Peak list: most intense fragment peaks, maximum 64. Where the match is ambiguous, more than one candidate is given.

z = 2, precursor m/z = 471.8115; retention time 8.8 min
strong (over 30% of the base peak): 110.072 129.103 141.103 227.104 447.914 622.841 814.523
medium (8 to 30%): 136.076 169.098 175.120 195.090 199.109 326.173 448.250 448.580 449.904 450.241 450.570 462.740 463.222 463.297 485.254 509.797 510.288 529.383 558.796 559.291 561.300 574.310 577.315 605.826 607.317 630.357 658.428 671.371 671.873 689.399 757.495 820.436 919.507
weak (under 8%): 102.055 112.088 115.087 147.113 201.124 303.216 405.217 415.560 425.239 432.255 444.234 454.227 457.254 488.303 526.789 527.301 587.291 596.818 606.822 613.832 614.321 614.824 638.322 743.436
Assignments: y7+ at 814.52 | y1+ at 175.12 | b2-NH3+ at 169.10 | prec-NH3++ at 463.30 | b4-NH3++ at 199.11 | y5+ at 658.43 | y6+ at 757.50 | y4+ at 529.38 | b5-NH3+ at 510.29 | immonium E at 102.06 | y2+ at 303.22 | immonium R-NH3 at 112.09
Candidate sequences: {"KGVELLKR": "99%"}
PTMs: none | Monoisotopic mass: 941.6022 Da | Explained intensity: 18% | Bond coverage: 6 of 7 | Species: Acididesulfobacillus acetoxydans | Precursor neutral mass: 941.608 Da

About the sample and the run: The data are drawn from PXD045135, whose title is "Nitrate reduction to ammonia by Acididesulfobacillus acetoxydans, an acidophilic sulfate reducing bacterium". Species of origin: Acididesulfobacillus acetoxydans. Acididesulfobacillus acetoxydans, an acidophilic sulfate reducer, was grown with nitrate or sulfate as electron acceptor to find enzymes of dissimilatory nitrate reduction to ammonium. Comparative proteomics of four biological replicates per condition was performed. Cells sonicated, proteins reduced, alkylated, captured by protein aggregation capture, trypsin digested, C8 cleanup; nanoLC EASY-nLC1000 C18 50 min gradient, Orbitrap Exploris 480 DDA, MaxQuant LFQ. Sample details: strain: DSM 29876; material: cells; medium: anoxic basal medium with glycerol and yeast extract; time: mid-exponential phase; treatment: sulfate as electron acceptor (20 mM sulfate). Peptides were generated by digestion with trypsin. Run on Orbitrap Exploris 480, fragmented with HCD.